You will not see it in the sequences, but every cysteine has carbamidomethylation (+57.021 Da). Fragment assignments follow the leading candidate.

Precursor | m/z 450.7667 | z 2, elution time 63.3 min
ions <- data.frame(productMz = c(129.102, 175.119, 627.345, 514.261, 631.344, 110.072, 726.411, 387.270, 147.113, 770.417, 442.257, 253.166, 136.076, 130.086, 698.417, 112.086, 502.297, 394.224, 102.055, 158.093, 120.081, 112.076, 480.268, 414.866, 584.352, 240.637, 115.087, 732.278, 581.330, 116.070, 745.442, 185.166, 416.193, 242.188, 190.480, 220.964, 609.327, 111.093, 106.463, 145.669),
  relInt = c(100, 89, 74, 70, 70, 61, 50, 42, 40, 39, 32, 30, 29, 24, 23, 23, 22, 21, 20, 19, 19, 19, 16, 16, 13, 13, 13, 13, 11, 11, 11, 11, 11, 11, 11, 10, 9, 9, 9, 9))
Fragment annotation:
- 112.086: Imm-R-NH3
- 158.093: y1-NH3
- 175.119: y1
- 387.270: y3
- 442.257: precursor-NH3(2+)
- 502.297: y4
- 514.261: b5
- 627.345: b6
- 698.417: a7
- 726.411: b7
Best match: KVGNDIVR
Confidence in the match: 45%
Next best: KVGNDLVR 45%
These differ only by I and L, which have the same mass.
Neutral mass: 899.519 Da

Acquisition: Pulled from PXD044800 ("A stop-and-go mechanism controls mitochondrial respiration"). Sample: Saccharomyces cerevisiae. The sample: material: mitochondria. Peptides were generated by digestion with trypsin. MS/MS acquired on Orbitrap Exploris 480.